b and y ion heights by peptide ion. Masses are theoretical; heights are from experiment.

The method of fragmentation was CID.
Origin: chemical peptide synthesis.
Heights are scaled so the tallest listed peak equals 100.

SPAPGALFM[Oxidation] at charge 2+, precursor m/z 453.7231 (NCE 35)
m/z 166.053, intensity 37, ann y1+;
m/z 185.092, intensity 8, ann b2+;
m/z 256.129, intensity 29, ann b3+;
m/z 313.122, intensity 100, ann y2+;
m/z 353.182, intensity 4, ann b4+;
m/z 410.203, intensity 12, ann b5+;
m/z 426.206, intensity 65, ann y3+;
m/z 481.241, intensity 44, ann b6+;
m/z 497.243, intensity 3, ann y4+;
m/z 554.264, intensity 4, ann y5+;
m/z 594.325, intensity 70, ann b7+;
m/z 651.317, intensity 50, ann y6+;
m/z 722.354, intensity 2, ann y7+;
m/z 741.393, intensity 74, ann b8+

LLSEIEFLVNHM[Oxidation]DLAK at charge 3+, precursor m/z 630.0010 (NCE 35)
m/z 227.175, intensity 5, ann b2+;
m/z 472.237, intensity 1, ann y8++;
m/z 602.313, intensity 6, ann y10++;
m/z 666.834, intensity 5, ann y11++;
m/z 723.376, intensity 7, ann y12++;
m/z 787.898, intensity 4, ann y13++;
m/z 831.414, intensity 100, ann y14++;
m/z 832.445, intensity 37, ann b7+;
m/z 887.956, intensity 5, ann y15++

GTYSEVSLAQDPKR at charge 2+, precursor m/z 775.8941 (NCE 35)
m/z 322.140, intensity 3, ann b3+;
m/z 400.267, intensity 67, ann y3+;
m/z 409.172, intensity 2, ann b4+;
m/z 457.756, intensity 2, ann y8++;
m/z 507.291, intensity 3, ann y9++;
m/z 515.294, intensity 18, ann y4+;
m/z 538.214, intensity 3, ann b5+;
m/z 571.812, intensity 3, ann y10++;
m/z 615.328, intensity 14, ann y11++;
m/z 637.283, intensity 6, ann b6+;
m/z 643.352, intensity 32, ann y5+;
m/z 688.838, intensity 4, ann b13++;
m/z 696.859, intensity 23, ann y12++;
m/z 714.389, intensity 72, ann y6+;
m/z 724.315, intensity 4, ann b7+;
m/z 747.383, intensity 2, ann y13++;
m/z 827.473, intensity 30, ann y7+;
m/z 837.399, intensity 7, ann b8+;
m/z 908.436, intensity 6, ann b9+;
m/z 914.505, intensity 100, ann y8+;
m/z 1013.574, intensity 43, ann y9+;
m/z 1036.495, intensity 4, ann b10+;
m/z 1142.616, intensity 10, ann y10+;
m/z 1151.521, intensity 17, ann b11+;
m/z 1229.648, intensity 7, ann y11+;
m/z 1376.669, intensity 2, ann b13+;
m/z 1392.712, intensity 1, ann y12+